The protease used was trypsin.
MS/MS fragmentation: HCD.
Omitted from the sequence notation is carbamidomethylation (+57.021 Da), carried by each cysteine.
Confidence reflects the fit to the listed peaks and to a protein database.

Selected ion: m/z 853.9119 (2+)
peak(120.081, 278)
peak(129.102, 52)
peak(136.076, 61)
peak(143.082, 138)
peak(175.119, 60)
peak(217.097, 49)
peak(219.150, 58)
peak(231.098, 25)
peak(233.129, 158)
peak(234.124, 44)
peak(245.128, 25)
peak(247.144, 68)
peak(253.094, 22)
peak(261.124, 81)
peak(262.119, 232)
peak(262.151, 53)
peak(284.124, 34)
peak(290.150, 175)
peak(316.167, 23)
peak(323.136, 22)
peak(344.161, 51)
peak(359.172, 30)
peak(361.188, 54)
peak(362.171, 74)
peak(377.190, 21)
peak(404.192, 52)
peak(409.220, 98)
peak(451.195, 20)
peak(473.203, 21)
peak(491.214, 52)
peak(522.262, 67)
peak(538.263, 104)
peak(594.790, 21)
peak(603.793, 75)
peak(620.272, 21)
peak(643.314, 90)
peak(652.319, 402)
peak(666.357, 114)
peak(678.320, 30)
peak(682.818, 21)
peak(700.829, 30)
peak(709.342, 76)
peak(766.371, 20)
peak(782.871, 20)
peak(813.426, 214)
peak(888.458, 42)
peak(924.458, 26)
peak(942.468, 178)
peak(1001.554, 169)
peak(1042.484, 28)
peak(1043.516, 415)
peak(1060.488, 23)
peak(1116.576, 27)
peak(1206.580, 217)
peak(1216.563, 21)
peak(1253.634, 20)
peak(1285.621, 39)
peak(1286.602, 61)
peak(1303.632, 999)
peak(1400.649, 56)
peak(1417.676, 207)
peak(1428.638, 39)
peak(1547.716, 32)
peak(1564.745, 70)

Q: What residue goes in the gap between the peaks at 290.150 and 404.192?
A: The match is asparagine (N): gap 114.042, residue mass 114.043.

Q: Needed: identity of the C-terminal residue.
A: That is arginine (R).

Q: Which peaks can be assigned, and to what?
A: {"175.119": "y1", "262.151": "y2", "409.220": "y3", "538.263": "y4", "666.357": "y5", "813.426": "y6", "942.468": "y7", "1043.516": "y8", "522.262": "y8(2+)", "1206.580": "y9", "603.793": "y9(2+)", "1303.632": "y10", "652.319": "y10(2+)", "1417.676": "y11", "709.342": "y11(2+)", "1564.745": "y12", "782.871": "y12(2+)", "143.082": "b1", "290.150": "b2", "404.192": "b3", "924.458": "y7-H2O", "594.790": "y9-H2O(2+)", "1285.621": "y10-H2O", "1286.602": "y10-NH3", "643.314": "y10-H2O(2+)", "1400.649": "y11-NH3", "700.829": "y11-NH3(2+)", "1547.716": "y12-NH3", "1428.638": "b11-NH3", "231.098": "int. TE", "233.129": "int. PY-CO", "234.124": "int. FN-CO", "261.124": "int. PY", "262.119": "int. FN", "344.161": "int. PYT-H2O", "359.172": "int. FNP", "362.171": "int. PYT", "491.214": "int. PYTE", "120.081": "Imm-F", "136.076": "Imm-Y"}

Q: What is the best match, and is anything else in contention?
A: [+43.0058]-VFNPYTEFKEFSR 99%

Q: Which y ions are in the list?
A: y1, y2, y3, y4, y5, y6, y7, y8, y9, y10, y11 and y12.

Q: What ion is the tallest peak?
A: The ion y10 gives the peak at m/z 1303.632; it corresponds to the last 10 residues (PYTEFKEFSR), charge 1+.

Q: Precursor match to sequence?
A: theoretical_mz=853.9123; error=-0.5 ppm.

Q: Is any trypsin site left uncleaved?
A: Missed cleavage count: 1; located after K9.